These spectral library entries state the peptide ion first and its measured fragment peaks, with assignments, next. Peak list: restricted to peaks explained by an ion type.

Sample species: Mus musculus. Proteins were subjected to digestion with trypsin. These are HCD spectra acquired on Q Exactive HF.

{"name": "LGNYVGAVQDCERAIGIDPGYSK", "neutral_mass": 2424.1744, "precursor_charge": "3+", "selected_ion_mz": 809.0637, "data": [[129.10, 8.3, "y1-18"], [130.09, 5.1, "y1-17"], [136.08, 14.3, "imm Y"], [147.11, 8.3, "y1"], [171.11, 6.5, "b2"], [228.13, 3.5, "internal VQ"], [234.14, 9.7, "y2"], [250.12, 8.0, "internal NY-28"], [278.11, 4.3, "internal NY"], [285.16, 27.3, "b3"], [318.15, 3.4, "internal PGY"], [335.14, 8.3, "internal GNY"], [377.18, 3.0, "internal NYV"], [397.21, 3.3, "y3"], [405.18, 4.1, "internal PGYS"], [420.22, 20.7, "a4"], [434.20, 4.7, "internal GNYV"], [448.22, 11.1, "b4"], [519.29, 5.9, "a5"], [530.26, 4.1, "b5-17"], [533.27, 6.2, "y5-18"], [547.29, 3.8, "b5"], [551.28, 100.0, "y5"], [666.31, 6.9, "y6"], [826.39, 5.8, "y15^2"], [836.41, 6.7, "y8"], [875.93, 8.0, "y16^2"], [911.45, 6.2, "y17^2"], [931.45, 3.1, "y18-17^2"], [939.96, 43.8, "y18^2"], [989.49, 21.6, "y19^2"], [1071.02, 4.2, "y20^2"]]}
Certainty: almost certain

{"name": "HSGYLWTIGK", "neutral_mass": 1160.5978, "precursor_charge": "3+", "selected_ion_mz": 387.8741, "data": [[110.07, 95.6, "imm H"], [129.10, 85.5, "y1-18"], [130.09, 48.5, "y1-17"], [136.08, 15.1, "imm Y"], [147.11, 93.2, "y1"], [159.09, 100.0, "imm W"], [204.13, 58.3, "y2"], [225.10, 21.3, "b2"], [294.16, 10.8, "y5-17^2"], [317.22, 17.9, "y3"], [417.19, 23.1, "a4"], [418.27, 29.0, "y4"], [445.18, 51.0, "b4"], [530.28, 10.7, "a5"], [558.27, 25.4, "b5"], [604.34, 13.5, "y5"]]}
Certainty: almost certain